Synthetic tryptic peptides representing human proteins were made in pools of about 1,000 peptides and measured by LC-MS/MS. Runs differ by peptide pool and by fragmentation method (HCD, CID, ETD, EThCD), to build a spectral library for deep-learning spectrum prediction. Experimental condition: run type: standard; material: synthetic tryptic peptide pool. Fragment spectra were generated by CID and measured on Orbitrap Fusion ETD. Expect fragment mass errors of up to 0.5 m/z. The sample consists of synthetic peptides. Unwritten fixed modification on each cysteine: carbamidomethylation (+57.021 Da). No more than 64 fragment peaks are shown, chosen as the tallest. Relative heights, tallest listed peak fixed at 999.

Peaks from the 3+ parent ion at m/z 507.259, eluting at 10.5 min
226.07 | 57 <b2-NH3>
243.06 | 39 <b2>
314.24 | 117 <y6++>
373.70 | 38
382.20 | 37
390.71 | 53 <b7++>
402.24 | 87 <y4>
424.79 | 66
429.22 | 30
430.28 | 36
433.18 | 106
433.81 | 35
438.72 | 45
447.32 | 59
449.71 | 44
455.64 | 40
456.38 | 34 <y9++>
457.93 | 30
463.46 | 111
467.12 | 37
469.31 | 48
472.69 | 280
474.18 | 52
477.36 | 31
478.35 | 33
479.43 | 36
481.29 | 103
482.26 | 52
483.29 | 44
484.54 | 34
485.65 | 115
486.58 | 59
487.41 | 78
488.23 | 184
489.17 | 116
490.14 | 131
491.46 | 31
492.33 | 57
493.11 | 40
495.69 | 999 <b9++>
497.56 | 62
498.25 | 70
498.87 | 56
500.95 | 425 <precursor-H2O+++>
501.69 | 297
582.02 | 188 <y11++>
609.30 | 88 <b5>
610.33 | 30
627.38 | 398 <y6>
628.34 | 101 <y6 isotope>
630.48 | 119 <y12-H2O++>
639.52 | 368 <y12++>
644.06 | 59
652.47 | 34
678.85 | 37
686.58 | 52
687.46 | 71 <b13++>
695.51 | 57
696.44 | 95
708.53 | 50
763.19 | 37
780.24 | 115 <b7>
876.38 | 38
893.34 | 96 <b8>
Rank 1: NQDHNGNIPKPASK
Probability: 0.99
Not ruled out: none close
PTMs: none
Molecular formula: C63H102N22O22
Calculated mass: 1518.7539 Da
Explained intensity: 51%
Backbone bonds with an ion: 8 of 13
Precursor neutral mass: 1518.755 Da
Cleavage: one end was not made by the enzyme